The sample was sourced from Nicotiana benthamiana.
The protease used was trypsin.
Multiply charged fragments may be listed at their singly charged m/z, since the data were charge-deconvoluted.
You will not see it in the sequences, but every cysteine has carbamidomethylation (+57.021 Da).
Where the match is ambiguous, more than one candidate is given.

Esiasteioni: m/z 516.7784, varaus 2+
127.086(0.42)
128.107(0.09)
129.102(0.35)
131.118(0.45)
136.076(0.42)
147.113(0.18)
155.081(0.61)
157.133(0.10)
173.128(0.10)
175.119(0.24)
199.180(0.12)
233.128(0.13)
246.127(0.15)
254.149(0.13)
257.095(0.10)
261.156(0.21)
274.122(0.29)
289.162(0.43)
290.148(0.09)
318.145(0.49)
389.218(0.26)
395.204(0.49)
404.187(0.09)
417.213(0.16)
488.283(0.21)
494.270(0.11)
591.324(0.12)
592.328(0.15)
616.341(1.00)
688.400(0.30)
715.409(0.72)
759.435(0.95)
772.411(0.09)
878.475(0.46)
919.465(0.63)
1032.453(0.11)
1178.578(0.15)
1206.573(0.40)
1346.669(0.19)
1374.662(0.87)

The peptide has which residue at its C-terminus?
Lysine (K)

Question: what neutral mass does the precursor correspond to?
1031.542 Da, from (m/z − 1.00728) × 2.

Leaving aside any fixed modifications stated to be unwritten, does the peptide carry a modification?
No.

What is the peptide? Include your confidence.
#1 LCASLNINK [confident]

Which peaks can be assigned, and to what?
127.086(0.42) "?"
128.107(0.09) "?"
129.102(0.35) "y1-H2O"
131.118(0.45) "?"
136.076(0.42) "?"
147.113(0.18) "y1"
155.081(0.61) "?"
157.133(0.10) "?"
173.128(0.10) "?"
175.119(0.24) "?"
199.180(0.12) "?"
233.128(0.13) "?"
246.127(0.15) "a2"
254.149(0.13) "?"
257.095(0.10) "?"
261.156(0.21) "y2"
274.122(0.29) "b2"
289.162(0.43) "?"
290.148(0.09) "?"
318.145(0.49) "?"
389.218(0.26) "?"
395.204(0.49) "?"
404.187(0.09) "?"
417.213(0.16) "?"
488.283(0.21) "y4"
494.270(0.11) "?"
591.324(0.12) "?"
592.328(0.15) "?"
616.341(1.00) "?"
688.400(0.30) "y6"
715.409(0.72) "?"
759.435(0.95) "y7"
772.411(0.09) "?"
878.475(0.46) "?"
919.465(0.63) "y8"
1032.453(0.11) "?"
1178.578(0.15) "?"
1206.573(0.40) "?"
1346.669(0.19) "?"
1374.662(0.87) "?"
Likely interfering peptide: GPYVVIDNR (2+), giving 155.081 (b2); 175.119 (y1); 289.162 (y2); 318.145 (b3); 404.187 (y3); 417.213 (b4); 616.341 (y5); 715.409 (y6); 878.475 (y7)